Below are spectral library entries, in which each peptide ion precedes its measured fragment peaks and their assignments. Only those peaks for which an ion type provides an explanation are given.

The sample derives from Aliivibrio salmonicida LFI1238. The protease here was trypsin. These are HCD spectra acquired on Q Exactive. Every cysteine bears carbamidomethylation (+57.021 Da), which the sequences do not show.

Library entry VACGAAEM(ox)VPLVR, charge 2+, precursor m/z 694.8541
102.055 17 immonium E
133.043 100 immonium C(cam)
143.118 42 a2
158.092 6 y1-NH3
171.113 46 b2
175.119 59 y1
274.187 9 y2
331.143 12 b3
484.324 72 y4
583.392 17 y5
666.426 11 y6-CH4SO
730.427 15 y6
795.471 19 y7-CH4SO
859.471 24 y7
866.508 24 y8-CH4SO
930.508 25 y8
937.549 10 y9-CH4SO
994.566 21 y10-CH4SO
1001.540 8 y9
1058.567 24 y10
How sure: firm, 99%

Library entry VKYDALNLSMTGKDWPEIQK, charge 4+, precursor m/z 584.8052
173.128 20 internal LS-CO
183.113 15 internal LS-H2O
186.124 30 internal GK
191.085 24 internal SM-CO
199.108 18 internal PE-CO
200.139 29 internal LN-CO
201.123 18 internal LS
211.144 15 b2-NH3
219.080 17 internal SM
227.102 38 internal PE
228.134 26 internal LN
228.170 19 b2
233.094 11 internal MT
242.150 14 internal IQ
251.102 9 internal YD-CO
257.160 30 y2-H2O
258.145 55 y2-NH3
275.171 33 y2
279.097 28 internal YD
287.171 17 internal TGK
299.171 8 internal ALN
300.155 8 internal DAL
302.114 8 internal DW
307.679 12 y5(2+)
340.187 16 internal PEI
350.134 34 internal YDA
388.255 35 y3
402.197 18 internal TGKD
402.716 9 b7(2+)
449.723 8 y7-NH3(2+)
463.219 9 internal YDAL
468.245 17 internal PEIQ
478.229 11 internal KYDA
506.261 12 b4
517.296 9 y4
522.281 9 y8(2+)
550.790 22 y9(2+)
577.299 35 b5
592.311 12 y10-H2O(2+)
601.314 50 y10(2+)
614.350 100 y5
657.830 10 y11-H2O(2+)
666.834 34 y11(2+)
690.384 25 b6
710.349 48 y12(2+)
766.893 10 y13(2+)
767.396 10 y13(2+) isotope
787.399 17 b7-NH3
800.429 43 y6
804.424 50 b7
915.456 37 y7
1043.547 8 y8
1100.574 21 y9
1201.621 14 y10
How sure: firm, 99%

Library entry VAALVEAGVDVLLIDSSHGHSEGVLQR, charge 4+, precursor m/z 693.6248
199.181 15 internal LL-CO
201.123 38 internal VE-CO
213.160 20 internal LV
215.103 15 internal VD
227.175 11 internal LL
228.134 11 internal AGV
229.118 44 internal VE
242.150 100 b3
256.165 26 internal AAL
258.109 9 internal EAG
272.124 27 internal GVD
284.197 17 internal ALV
300.155 14 internal VEA
303.178 7 y2
327.239 29 a4
328.187 17 internal DVL
341.219 8 internal VLQ
342.202 8 internal LVE
343.161 20 internal AGVD
355.234 42 b4
357.177 11 internal VEAG
371.192 14 internal GVDV
413.239 8 internal ALVE
416.261 15 y3
441.270 10 internal DVLL
454.302 11 b5
560.286 19 y10(2+)
572.352 29 y5
583.346 6 b6
603.805 8 y11(2+)
647.319 40 y12(2+)
654.381 6 b7
701.395 9 y6
704.832 53 y13(2+)
711.405 9 b8
752.367 7 y14-H2O(2+)
752.868 9 y14-NH3(2+)
761.373 73 y14(2+)
788.426 29 y7
808.909 9 y15-H2O(2+)
817.916 80 y15(2+)
874.462 58 y16(2+)
923.993 20 b19(2+)
925.492 42 b10
981.505 44 y18(2+)
982.508 75 y9
1031.040 7 y19(2+)
1059.549 28 y20(2+)
1095.069 23 y21(2+)
1119.565 16 y10
1150.583 7 y22-H2O(2+)
1159.591 17 y22(2+)
1206.601 11 y11
1293.629 18 y12
1408.658 25 y13
1521.743 13 y14
1634.834 8 y15
How sure: firm, 99%

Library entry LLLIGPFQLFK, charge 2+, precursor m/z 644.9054
101.071 7 immonium Q
120.081 73 immonium F
127.087 3 internal GP-CO
129.102 25 y1-H2O
130.086 11 y1-NH3
143.118 8 internal IG-CO
147.113 23 y1
155.081 12 internal GP
171.113 6 internal IG
199.180 96 a2
227.175 100 b2
245.131 8 internal PF
284.197 7 internal LIG
294.180 3 y2
340.259 21 b3
373.186 9 internal PFQ
390.226 3 y6(2+)
407.266 3 y3
430.210 6 internal GPFQ
779.443 9 y6
836.467 31 y7
949.547 10 y8
1062.628 6 y9
How sure: firm, 99%